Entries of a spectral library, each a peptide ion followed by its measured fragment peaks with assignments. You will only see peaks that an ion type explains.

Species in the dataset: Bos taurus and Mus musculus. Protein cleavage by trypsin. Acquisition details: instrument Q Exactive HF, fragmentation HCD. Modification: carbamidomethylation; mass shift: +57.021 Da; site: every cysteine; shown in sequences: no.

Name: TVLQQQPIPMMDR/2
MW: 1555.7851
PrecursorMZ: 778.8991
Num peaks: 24
173.129 31 a2
175.120 25 y1
201.123 42 b2
242.150 24 int. LQ
257.124 15 int. QQ
290.146 4 y2
314.208 10 b3
370.209 8 int. LQQ
385.183 3 int. QQQ
421.186 3 y3
442.266 5 b4
475.167 3 int. PMMD
570.323 3 b5
632.253 9 y5-NH3
649.280 61 y5
859.416 100 y7
969.458 7 y8-H2O
987.470 18 y8
1097.524 5 y9-H2O
1098.508 11 y9-NH3
1115.538 26 y9
1226.562 7 y10-NH3
1243.591 9 y10
1356.665 7 y11
Estimated confidence: confident

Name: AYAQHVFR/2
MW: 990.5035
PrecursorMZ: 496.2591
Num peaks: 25
72.081 14 Imm-V
84.045 9 Imm-Q-NH3
101.071 15 Imm-Q
110.072 35 Imm-H
136.076 93 Imm-Y
158.093 9 y1-NH3
175.119 46 y1
200.103 7 int. AQ
207.113 100 a2
209.140 6 int. HV-CO
235.107 49 b2
237.134 10 int. HV
279.661 18 y4^2
322.187 24 y2
335.179 16 y5-NH3^2
337.163 12 int. AQH
379.209 12 y6^2
421.255 23 y3
436.230 5 int. AQHV
460.743 9 y7^2
558.315 50 y4
669.345 8 y5-NH3
686.374 20 y5
740.380 8 y6-NH3
757.409 46 y6
Estimated confidence: confident

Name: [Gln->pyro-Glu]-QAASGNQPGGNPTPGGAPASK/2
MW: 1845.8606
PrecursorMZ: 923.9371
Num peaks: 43
129.102 4 y1-H2O
212.101 3 int. NP
226.119 4 a3
234.145 15 y2
243.109 4 int. NQ
254.114 7 b3
256.128 6 int. TPG
259.103 16 int. SGN
283.138 5 int. QPG
300.130 5 int. GNQ
313.149 8 a4
323.134 11 b4-H2O
326.145 20 int. PGGN
330.140 5 int. ASGN
341.146 18 b4
380.156 12 b5-H2O
384.223 4 y4-H2O
387.162 6 int. SGNQ
398.163 4 b5
402.234 66 y4
451.227 4 int. PGGAPA
473.270 6 y5
494.199 5 b6-H2O
512.208 14 b6
530.291 5 y6
587.317 3 y7
604.304 7 y14^2
622.255 7 b7-H2O
623.241 11 b7-NH3
640.268 40 b7
659.329 5 y15-H2O^2
666.356 7 y8-H2O
684.367 100 y8
785.409 6 y9
788.367 4 y18-H2O^2
864.453 6 y10-H2O
882.468 51 y10
996.514 6 y11
1053.532 6 y12
1110.546 8 y13
1189.590 6 y14-H2O
1207.605 81 y14
1318.646 3 y15-NH3
Estimated confidence: confident

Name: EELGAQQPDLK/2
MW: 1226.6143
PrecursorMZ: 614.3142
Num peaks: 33
86.097 73 Imm-L/I
101.071 17 Imm-Q
102.055 17 a1
129.066 14 int. GA
129.102 26 y1-H2O
130.086 9 y1-NH3
147.113 20 y1
171.112 12 int. LG
200.102 6 int. AQ
213.087 27 int. PD
231.097 44 a2
241.081 31 b2-H2O
242.149 5 int. LGA
257.124 22 int. QQ
259.092 60 b2
260.197 52 y2
326.170 23 int. PDL
354.167 29 b3-H2O
355.693 5 y6-H2O^2
370.207 6 int. LGAQ
375.221 7 y3
411.188 32 b4-H2O
454.264 5 y4-H2O
472.276 100 y4
482.224 7 b5-H2O
582.321 15 y5-H2O
583.312 19 y5-NH3
600.331 11 y5
711.362 17 y6-NH3
728.392 15 y6
799.433 16 y7
856.451 66 y8
969.534 22 y9
Estimated confidence: confident